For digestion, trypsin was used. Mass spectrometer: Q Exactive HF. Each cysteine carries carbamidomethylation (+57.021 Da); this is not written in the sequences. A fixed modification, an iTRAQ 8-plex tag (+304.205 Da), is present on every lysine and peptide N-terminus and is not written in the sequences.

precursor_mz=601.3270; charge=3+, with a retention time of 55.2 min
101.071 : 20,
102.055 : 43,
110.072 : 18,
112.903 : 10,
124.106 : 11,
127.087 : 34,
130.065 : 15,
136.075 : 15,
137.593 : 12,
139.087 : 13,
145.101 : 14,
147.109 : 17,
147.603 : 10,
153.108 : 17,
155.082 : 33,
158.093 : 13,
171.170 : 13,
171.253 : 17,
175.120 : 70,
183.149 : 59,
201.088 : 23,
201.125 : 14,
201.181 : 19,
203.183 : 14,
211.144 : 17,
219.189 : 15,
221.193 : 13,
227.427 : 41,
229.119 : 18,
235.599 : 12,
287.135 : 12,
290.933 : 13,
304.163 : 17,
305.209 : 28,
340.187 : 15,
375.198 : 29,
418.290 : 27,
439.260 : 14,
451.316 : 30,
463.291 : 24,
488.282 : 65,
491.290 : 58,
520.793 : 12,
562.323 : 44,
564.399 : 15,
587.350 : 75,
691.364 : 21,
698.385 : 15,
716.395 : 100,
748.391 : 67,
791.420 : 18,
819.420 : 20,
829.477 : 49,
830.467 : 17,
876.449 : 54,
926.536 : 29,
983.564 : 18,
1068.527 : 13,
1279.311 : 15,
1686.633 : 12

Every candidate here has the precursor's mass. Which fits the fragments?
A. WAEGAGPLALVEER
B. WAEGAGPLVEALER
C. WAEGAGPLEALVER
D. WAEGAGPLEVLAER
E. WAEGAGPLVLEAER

Option D. Matched ions (b and y): 12 for A, 13 for B, 13 for C, 15 for D and 13 for E.

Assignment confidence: 99%
Ion assignments:
y6 716.395
y5 587.350
y1 175.120
b4 748.391
y4 488.282
internal PL-CO 183.149
b1 491.290
b6 876.449
y7 829.477
b2 562.323
imm E 102.055
internal GP-CO 127.087
internal GP 155.082
y8 926.536
y3 375.198
whole tag 305.209
a1 463.291
internal AE 201.088
b3 691.364
b5 819.420
y9 983.564
internal EV 229.119
internal PL 211.144
y2 304.163
internal PLE 340.187
y6-H2O 698.385
internal EV-CO 201.125
y1-NH3 158.093
y2-NH3 287.135